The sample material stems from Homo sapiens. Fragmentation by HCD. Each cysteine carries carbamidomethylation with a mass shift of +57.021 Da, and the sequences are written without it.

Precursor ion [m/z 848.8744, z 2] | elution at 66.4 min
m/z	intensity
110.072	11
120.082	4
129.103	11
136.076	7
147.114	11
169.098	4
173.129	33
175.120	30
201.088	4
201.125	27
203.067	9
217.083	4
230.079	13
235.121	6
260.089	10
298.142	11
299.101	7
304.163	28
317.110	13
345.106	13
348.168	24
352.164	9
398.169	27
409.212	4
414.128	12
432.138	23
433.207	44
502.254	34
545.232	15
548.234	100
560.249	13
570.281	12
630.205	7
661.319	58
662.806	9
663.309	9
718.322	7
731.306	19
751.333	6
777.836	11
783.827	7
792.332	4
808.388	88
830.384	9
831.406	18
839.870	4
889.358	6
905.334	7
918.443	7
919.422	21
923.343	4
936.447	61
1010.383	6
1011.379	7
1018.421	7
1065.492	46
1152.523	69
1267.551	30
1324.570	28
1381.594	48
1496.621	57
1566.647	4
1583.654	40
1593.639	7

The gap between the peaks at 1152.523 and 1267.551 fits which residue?
The gap is 115.028, which matches aspartate (D), residue mass 115.027.

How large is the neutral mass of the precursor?
Mass (neutral) 1695.734 Da, computed as (m/z − 1.00728) × 2.

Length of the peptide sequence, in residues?
15 amino acid residues.

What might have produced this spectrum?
{"ISDGGDSEQFIDEER": "99%"}

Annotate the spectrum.
Imm-F = 120.082 | a2 = 173.129 | y1 = 175.120 | b2 = 201.125 | internal-SD = 203.067 | internal-SE = 217.083 | internal-DGG = 230.079 | internal-SDG = 260.089 | b3-H2O = 298.142 | y2 = 304.163 | internal-SDGG = 317.110 | internal-DGGD = 345.106 | y3 = 433.207 | y4 = 548.234 | y5 = 661.319 | y14++ = 792.332 | y6 = 808.388 | prec-H2O++ = 839.870 | b9 = 889.358 | y7-H2O = 918.443 | y7-NH3 = 919.422 | y7 = 936.447 | b10-H2O = 1018.421 | y8 = 1065.492 | y9 = 1152.523 | y10 = 1267.551 | y11 = 1324.570 | y12 = 1381.594 | y13 = 1496.621 | y14 = 1583.654

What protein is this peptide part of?
Salivary acidic proline-rich phosphoprotein 1/2 (PRH1, P02810), residues 32 to 46.

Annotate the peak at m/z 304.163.
The peak at m/z 304.163 is the ion y2, which here means the last 2 residues (ER), charge 1+.

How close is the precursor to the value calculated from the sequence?
Expected m/z 848.8685; deviation +7.0 ppm.